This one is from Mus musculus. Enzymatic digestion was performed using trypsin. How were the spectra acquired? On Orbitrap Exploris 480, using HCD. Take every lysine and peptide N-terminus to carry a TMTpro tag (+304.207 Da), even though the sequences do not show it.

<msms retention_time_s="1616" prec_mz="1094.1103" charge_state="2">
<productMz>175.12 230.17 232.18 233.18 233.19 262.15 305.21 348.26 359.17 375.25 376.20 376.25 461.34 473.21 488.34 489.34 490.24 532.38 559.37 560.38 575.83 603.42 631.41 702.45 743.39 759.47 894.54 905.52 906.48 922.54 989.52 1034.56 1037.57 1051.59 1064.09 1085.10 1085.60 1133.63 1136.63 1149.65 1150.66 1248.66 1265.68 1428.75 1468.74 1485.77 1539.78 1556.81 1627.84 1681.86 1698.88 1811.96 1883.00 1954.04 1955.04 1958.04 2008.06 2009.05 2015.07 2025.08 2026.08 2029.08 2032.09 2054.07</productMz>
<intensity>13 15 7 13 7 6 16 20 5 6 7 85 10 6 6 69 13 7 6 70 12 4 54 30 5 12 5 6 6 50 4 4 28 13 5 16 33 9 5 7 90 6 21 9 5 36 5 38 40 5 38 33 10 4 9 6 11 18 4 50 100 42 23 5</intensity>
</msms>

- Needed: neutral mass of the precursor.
  2186.206 Da, calculated as (m/z − 1.00728) × 2.

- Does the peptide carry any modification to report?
  No, none to report.

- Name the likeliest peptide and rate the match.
  1. ALAAAGYDVEKNNSR (99%)

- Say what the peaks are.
  175.12: y(1), 262.15: y(2), 305.21: cleaved tag, 348.26: a(1), 359.17: y(3)-17, 376.20: y(3), 376.25: b(1), 461.34: a(2), 473.21: y(4)-17, 489.34: b(2), 490.24: y(4), 532.38: a(3), 560.38: b(3), 575.83: y(7)^2, 603.42: a(4), 631.41: b(4), 702.45: b(5), 743.39: y(10)^2, 759.47: b(6), 894.54: a(7), 905.52: y(5)-17, 906.48: y(14)^2, 922.54: b(7), 1034.56: y(6)-17, 1037.57: b(8), 1051.59: y(6), 1085.10: p-18^2, 1085.60: p-17^2, 1133.63: y(7)-17, 1136.63: b(9), 1150.66: y(7), 1248.66: y(8)-17, 1265.68: b(10), 1428.75: y(9), 1468.74: y(10)-17, 1485.77: y(10), 1539.78: y(11)-17, 1556.81: y(11), 1627.84: y(12), 1681.86: y(13)-17, 1698.88: y(13), 1811.96: y(14)

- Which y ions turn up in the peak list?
  y1, y2, y3, y4, y6, y7, y9, y10, y11, y12, y13 and y14.

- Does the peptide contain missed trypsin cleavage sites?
  1 (after K11).